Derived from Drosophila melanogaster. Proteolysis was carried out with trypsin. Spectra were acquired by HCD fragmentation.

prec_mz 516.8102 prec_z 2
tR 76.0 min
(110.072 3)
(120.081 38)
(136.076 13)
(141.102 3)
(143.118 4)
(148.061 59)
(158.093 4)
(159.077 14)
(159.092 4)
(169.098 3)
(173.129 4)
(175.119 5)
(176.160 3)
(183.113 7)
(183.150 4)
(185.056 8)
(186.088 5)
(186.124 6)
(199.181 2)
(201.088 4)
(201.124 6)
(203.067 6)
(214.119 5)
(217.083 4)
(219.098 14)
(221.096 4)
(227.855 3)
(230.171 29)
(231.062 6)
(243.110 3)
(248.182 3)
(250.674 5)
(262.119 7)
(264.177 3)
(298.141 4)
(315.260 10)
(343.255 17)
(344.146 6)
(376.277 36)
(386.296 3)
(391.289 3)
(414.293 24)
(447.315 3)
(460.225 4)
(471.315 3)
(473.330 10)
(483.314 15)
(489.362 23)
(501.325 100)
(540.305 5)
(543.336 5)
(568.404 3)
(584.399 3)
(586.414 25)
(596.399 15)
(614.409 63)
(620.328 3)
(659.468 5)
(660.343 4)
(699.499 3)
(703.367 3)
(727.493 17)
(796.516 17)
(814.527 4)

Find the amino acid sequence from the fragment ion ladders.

A neutral mass of 1031.606 Da follows from the precursor at m/z 516.8102 with charge 2+.

Take a proton (1.007) as the start and read the b series from the N-terminus:
b1 343.255: +342.248 = L/I with the terminal +229.16
b2 414.293: +71.038 = A
b3 501.325: +87.032 = S
b4 614.409: +113.084 = L/I
b5 727.493: +113.084 = L/I
b6 814.527: +87.034 = S
Delta mass, final b ion to full peptide (MH+ minus water): 200.08 = a gap consistent with A + E

Combined: [+229.1629]-LASLLS<gap 200.08>. These steps give only the mass of each gap. L stands for leucine or isoleucine, which have the same mass.

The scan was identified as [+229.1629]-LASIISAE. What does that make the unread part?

AE weighs 200.080, for the gap of 200.08.
Total: 1031.607 Da calculated, 1031.606 Da from the precursor.

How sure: confident
Fragment assignments: y1 at 148.061, y2 at 219.098, b1 at 343.255, b2 at 414.293, b3 at 501.325, b4 at 614.409, b5 at 727.493, b6 at 814.527, y2-18 at 201.088, b3-18 at 483.314, b4-18 at 596.399, b6-18 at 796.516, a1 at 315.260, a2 at 386.296, a3 at 473.330, a4 at 586.414, a5 at 699.499, int. AS at 159.077, int. SI-28 at 173.129, int. SI-18 at 183.113, int. SI at 201.124, intact tag at 230.171